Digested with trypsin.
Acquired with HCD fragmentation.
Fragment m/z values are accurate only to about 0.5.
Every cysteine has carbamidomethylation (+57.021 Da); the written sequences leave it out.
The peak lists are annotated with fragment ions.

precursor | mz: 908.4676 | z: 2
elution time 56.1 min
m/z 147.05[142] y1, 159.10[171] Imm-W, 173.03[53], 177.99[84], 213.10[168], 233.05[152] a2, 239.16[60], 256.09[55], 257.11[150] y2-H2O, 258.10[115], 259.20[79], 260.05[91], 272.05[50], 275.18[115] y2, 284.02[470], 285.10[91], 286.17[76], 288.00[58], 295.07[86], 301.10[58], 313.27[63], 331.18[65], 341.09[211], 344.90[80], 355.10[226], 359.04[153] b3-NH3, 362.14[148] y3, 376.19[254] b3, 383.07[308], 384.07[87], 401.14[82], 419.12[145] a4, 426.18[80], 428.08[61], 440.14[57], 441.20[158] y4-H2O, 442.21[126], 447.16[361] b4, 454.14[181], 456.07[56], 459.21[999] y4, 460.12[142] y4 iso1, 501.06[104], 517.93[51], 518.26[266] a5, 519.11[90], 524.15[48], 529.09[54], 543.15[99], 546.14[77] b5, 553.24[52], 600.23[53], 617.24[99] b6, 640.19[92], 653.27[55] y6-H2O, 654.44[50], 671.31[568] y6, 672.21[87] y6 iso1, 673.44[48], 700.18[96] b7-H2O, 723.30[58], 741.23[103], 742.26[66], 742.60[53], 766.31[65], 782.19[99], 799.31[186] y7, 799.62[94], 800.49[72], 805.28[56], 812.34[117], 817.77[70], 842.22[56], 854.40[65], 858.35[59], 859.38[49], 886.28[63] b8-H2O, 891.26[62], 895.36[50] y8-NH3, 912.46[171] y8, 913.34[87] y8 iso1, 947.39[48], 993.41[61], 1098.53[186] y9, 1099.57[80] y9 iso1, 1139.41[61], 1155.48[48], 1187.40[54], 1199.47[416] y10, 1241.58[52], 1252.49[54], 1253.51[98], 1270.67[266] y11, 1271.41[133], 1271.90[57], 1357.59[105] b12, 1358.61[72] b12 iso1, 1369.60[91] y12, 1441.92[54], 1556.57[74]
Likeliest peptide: YPDAVATWLKPDPSQK
Reliability: confident
Modifications: none; Formula: C84H126N20O25; Calculated monoisotopic mass: 1814.9203 Da; Mass error: +0.2 ppm; Matched intensity: 51%; Bonds covered: 12 of 15; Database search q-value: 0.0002; Precursor neutral mass: 1814.921 Da